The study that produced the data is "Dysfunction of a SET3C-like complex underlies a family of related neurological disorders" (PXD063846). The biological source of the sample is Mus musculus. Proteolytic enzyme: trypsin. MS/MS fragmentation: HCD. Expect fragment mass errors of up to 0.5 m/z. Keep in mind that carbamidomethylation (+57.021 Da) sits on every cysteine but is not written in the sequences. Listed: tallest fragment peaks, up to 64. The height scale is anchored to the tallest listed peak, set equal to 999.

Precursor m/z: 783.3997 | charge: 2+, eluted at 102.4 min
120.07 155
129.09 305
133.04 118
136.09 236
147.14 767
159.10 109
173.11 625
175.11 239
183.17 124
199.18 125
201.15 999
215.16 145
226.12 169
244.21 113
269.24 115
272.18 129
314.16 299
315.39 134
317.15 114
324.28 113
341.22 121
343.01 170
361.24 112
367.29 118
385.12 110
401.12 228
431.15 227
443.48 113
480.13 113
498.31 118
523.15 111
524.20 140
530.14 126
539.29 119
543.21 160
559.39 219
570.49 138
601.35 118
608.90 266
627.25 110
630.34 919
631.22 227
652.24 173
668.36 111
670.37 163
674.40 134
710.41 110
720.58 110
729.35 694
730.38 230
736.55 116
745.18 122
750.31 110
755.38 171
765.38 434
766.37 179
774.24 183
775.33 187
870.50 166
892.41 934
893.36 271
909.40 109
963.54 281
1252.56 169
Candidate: SLISDSAYVAQNAAR
Match confidence: high, 99%
Modified residues: none
Theoretical neutral mass: 1564.7845 Da
Error: +0.2 ppm
Backbone bonds with an ion: 11 of 14
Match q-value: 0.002
From protein: Activating signal cointegrator 1 complex subunit 3 (Ascc3, E9PZJ8)
Residues: 1075-1089
Taxon: Mus musculus
Order taken from the database: S1-L2, D5-S6
Fragment matches:
120.07 155 ?
129.09 305 ?
133.04 118 ?
136.09 236 imm. Y
147.14 767 ?
159.10 109 ?
173.11 625 a(2)
175.11 239 y(1)
183.17 124 b(2)-H2O
199.18 125 ?
201.15 999 b(2)
215.16 145 ?
226.12 169 ?
244.21 113 ?
269.24 115 ?
272.18 129 ?
314.16 299 b(3)
315.39 134 ?
317.15 114 y(3)
324.28 113 ?
341.22 121 ?
343.01 170 ?
361.24 112 ?
367.29 118 ?
385.12 110 ?
401.12 228 b(4)
431.15 227 y(4)
443.48 113 ?
480.13 113 ?
498.31 118 b(5)-H2O
523.15 111 ?
524.20 140 ?
530.14 126 ?
539.29 119 ?
543.21 160 ?
559.39 219 y(5)
570.49 138 ?
601.35 118 ?
608.90 266 ?
627.25 110 ?
630.34 919 y(6)
631.22 227 y(6) M+1
652.24 173 ?
668.36 111 ?
670.37 163 ?
674.40 134 b(7)
710.41 110 ?
720.58 110 ?
729.35 694 y(7)
730.38 230 y(7) M+1
736.55 116 ?
745.18 122 ?
750.31 110 ?
755.38 171 ?
765.38 434 ?
766.37 179 ?
774.24 183 prec-H2O^2+
775.33 187 ?
870.50 166 ?
892.41 934 y(8)
893.36 271 y(8) M+1
909.40 109 ?
963.54 281 y(9)
1252.56 169 y(12)